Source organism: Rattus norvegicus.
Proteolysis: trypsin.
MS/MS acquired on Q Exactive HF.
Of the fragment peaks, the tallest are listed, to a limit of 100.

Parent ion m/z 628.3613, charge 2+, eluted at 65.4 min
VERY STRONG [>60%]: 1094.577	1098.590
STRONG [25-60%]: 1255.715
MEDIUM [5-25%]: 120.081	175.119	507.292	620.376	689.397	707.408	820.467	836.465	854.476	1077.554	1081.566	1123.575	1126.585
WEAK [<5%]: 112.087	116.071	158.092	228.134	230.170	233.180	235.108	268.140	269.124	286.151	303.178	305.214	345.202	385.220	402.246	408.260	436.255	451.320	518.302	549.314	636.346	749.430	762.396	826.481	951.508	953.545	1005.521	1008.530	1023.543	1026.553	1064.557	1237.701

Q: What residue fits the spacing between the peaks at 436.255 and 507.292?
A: The difference is 71.037, which corresponds to alanine (A), residue mass 71.037.

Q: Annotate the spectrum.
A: 175.12 y1 +R, 303.18 y2 +Q, 402.25 y3 +V, 549.31 y4 +F, 636.35 y5 +S, 749.43 y6 +L, 820.47 y7 +A, 436.26 b1 +[+304.2071]-M, 507.29 b2 +A, 620.38 b3 +L, 707.41 b4 +S, 854.48 b5 +F, 953.55 b6 +V, 158.09 y1-NH3, 286.15 y2-NH3, 385.22 y3-NH3, 689.40 b4-H2O, 836.47 b5-H2O, 408.26 a1, 826.48 a5, 1255.72 precursor, 112.09 immonium R-NH3, 120.08 immonium F, 305.21 cleaved tag

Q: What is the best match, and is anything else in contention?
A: [+304.2071]-MALSFVQR
Confidence: 99%

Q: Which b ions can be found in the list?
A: b1, b2, b3, b4, b5 and b6.

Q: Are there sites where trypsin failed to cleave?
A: No missed cleavages.